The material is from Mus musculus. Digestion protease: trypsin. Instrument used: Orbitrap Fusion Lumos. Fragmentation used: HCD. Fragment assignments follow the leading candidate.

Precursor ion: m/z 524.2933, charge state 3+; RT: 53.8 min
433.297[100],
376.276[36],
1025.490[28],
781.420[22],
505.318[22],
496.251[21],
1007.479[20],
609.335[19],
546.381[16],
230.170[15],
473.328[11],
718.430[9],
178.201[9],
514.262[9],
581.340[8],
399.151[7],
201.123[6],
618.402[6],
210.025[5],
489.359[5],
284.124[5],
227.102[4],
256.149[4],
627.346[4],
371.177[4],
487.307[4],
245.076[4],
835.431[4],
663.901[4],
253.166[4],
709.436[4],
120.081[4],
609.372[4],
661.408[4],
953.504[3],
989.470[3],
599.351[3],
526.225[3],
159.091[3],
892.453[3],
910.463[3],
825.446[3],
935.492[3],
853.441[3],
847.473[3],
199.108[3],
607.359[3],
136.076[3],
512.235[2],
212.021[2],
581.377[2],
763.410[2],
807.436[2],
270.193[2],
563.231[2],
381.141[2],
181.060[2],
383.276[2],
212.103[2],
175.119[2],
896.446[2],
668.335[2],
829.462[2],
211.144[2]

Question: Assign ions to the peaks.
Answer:
- 376.276: y1
- 433.297: y2
- 546.381: y3
- 661.408: y4
- 718.430: y5
- 847.473: y6
- 607.359: y9++
- 663.901: y10++
- 245.076: b2
- 514.262: b4
- 627.346: b5
- 853.441: b7
- 910.463: b8
- 1025.490: b9
- 829.462: y6-H2O
- 496.251: b4-H2O
- 609.335: b5-H2O
- 835.431: b7-H2O
- 892.453: b8-H2O
- 1007.479: b9-H2O
- 599.351: a5
- 825.446: a7
- 199.108: internal PE-CO
- 211.144: internal LP
- 227.102: internal PE
- 270.193: internal LR
- 284.124: internal PEG
- 383.276: internal LRL
- 399.151: internal PEGD
- 512.235: internal PEGDL
- 230.170: tag ion

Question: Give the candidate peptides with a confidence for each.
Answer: EDLRLPEGDLGK(+229.16)
How sure: 99%

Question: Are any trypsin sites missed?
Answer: 1 left uncut: after R4.

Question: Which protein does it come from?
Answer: Eukaryotic translation initiation factor 5A-1 (Eif5a, P63242), residues 110 to 121.

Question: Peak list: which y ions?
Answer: y1, y2, y3, y4, y5, y6, y9 and y10.